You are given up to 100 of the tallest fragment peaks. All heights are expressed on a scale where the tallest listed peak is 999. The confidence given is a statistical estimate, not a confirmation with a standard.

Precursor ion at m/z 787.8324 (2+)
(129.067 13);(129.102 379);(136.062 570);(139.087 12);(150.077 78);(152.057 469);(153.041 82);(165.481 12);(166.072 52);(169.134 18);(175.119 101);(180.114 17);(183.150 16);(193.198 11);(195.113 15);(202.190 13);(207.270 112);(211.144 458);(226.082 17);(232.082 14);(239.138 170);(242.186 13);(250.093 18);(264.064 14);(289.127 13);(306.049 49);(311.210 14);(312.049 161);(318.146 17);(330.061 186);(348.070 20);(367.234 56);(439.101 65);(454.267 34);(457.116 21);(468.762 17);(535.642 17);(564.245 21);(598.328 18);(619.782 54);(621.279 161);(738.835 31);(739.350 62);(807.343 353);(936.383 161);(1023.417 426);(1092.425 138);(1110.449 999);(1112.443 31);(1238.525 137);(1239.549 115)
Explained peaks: y1 +R 175.119, y6 621.279, y8 +GE 807.343, y9 +E 936.383, y10 +S 1023.417, y11 +S 1110.449, y12²⁺ +K 619.782, y11-H2O 1092.425, b2-H3PO4 239.138, b3-H3PO4 367.234, b4-H3PO4 454.267, parent-H3PO4²⁺ 738.835, internal-LK 242.186
First choice: [Acetyl]-T[Phospho]LKSSEGEGGNSMR 0.99
Mass error: +3.7 ppm; Matched intensity: 45%; Bonds covered: 7 of 13; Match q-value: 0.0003; Protein match: 55 kDa erythrocyte membrane protein (Mpp1, P70290); Species: Mus musculus; Order not shown by the fragments: T1-L2, G7-E8, G9-M13

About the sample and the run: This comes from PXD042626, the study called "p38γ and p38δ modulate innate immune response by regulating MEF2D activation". The sample analysed here came from Mus musculus. Digestion protease: trypsin. For these measurements the instrument was Q Exactive HF.